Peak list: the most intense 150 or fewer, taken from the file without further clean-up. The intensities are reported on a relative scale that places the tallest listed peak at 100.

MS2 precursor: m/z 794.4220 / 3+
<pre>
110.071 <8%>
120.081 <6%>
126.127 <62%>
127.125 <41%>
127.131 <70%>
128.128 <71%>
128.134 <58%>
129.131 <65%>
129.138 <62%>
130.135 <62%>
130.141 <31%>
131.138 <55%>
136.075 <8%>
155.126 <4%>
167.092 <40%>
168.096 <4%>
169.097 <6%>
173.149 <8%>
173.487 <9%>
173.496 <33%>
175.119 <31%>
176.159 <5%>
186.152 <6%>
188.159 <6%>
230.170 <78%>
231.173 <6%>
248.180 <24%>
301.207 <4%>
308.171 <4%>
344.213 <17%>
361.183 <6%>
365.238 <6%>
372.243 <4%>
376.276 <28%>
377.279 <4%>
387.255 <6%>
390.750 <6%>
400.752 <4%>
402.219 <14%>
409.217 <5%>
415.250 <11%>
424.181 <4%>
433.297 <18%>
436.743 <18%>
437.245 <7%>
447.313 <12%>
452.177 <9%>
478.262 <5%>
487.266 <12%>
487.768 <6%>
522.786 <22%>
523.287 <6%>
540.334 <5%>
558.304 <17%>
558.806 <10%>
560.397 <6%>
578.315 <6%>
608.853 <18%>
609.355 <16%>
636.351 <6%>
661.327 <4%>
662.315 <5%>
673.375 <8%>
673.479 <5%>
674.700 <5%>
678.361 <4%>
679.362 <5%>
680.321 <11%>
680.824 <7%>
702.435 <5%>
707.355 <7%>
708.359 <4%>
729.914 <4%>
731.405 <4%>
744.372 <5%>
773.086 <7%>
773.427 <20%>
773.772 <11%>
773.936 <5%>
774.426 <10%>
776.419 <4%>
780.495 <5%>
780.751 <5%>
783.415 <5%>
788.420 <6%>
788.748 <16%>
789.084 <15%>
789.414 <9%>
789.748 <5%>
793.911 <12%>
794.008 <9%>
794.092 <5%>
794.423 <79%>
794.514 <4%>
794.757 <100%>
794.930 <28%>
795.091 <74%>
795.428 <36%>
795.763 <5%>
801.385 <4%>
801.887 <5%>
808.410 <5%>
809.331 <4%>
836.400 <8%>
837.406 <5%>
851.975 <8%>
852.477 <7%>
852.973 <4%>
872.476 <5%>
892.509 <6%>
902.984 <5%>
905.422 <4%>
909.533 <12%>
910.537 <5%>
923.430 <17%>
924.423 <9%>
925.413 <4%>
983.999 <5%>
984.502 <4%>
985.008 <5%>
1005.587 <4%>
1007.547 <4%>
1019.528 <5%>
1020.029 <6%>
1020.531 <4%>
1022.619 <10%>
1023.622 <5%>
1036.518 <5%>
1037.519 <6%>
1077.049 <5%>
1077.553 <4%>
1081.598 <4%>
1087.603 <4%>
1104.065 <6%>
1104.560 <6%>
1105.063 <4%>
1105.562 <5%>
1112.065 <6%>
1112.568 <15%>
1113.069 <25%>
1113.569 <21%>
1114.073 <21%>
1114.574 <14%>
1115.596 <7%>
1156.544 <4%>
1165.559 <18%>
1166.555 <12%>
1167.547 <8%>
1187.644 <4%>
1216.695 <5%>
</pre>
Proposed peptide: [+229.1629]-NAYEESLEH[+57.0215]LETFK[+229.1629]R
Reliability: probable, 90%
Formula: C100[13C]8H167N25[15N]2O33 | Calculated mass: 2380.2429 Da | Precursor mass error: +0.5 ppm | Bonds covered: 12 of 14 | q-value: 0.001 | Measured neutral mass: 2380.244 Da | Order not fixed by the main ion series: T12-K14
Matched peaks:
y1 +R 175.119
y4 +TFK[+229.1629] 780.495
y4(2+) 390.750
y5 +E 909.533
y6 +L 1022.619
y7 +H[+57.0215] 1216.695
y7(2+) 608.853
y8(2+) +E 673.375
y9(2+) +L 729.914
y10(2+) +S 773.427
y13(2+) +YEE 983.999
y14(2+) +A 1019.528
b1 +[+229.1629]-N 344.213
b2 +A 415.250
b3 +Y 578.315
b4 +E 707.355
b5 +E 836.400
b6 +S 923.430
b7 +L 1036.518
b8 +E 1165.559
b9(2+) +H[+57.0215] 680.321
b11(2+) +LE 801.385
b14(2+) +TFK[+229.1629] 1104.065
y5-NH3 892.509
y6-NH3 1005.587
b6-H2O 905.422
a2 387.255
a4 679.362
p-H2O(3+) 788.420
p-NH3(3+) 788.748
p(3+) 794.423
imm(H) 110.071
imm(F) 120.081
imm(Y) 136.075
whole tag 230.170
reporter 126.127
reporter 127.125
reporter 127.131
reporter 128.128
reporter 128.134
reporter 129.131
reporter 129.138
reporter 130.135
reporter 130.141
reporter 131.138
whole tag isotope 231.173
y7(2+) isotope 609.355
b9(2+) isotope 680.824
b4 isotope 708.359
y10(2+) isotope 773.936
p-NH3(3+) isotope 789.084
p-NH3(3+) 2nd isotope 789.414
p-NH3(3+) 3rd isotope 789.748
p(3+) isotope 794.757
p(3+) 2nd isotope 795.091
p(3+) 3rd isotope 795.428
b11(2+) isotope 801.887
b5 isotope 837.406
y5 isotope 910.537
y13(2+) isotope 984.502
y13(2+) 2nd isotope 985.008
y14(2+) isotope 1020.029
y14(2+) 2nd isotope 1020.531
y6 isotope 1023.622
b7 isotope 1037.519
b14(2+) isotope 1104.560
b14(2+) 2nd isotope 1105.063
b14(2+) 3rd isotope 1105.562
b8 isotope 1166.555

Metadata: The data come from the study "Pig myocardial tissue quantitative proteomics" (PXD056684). Sample: Sus scrofa domesticus. Recorded for this sample: strain: Large White; material: myocardial tissue. For digestion, trypsin was used. Instrument = Orbitrap Fusion; fragmentation = HCD.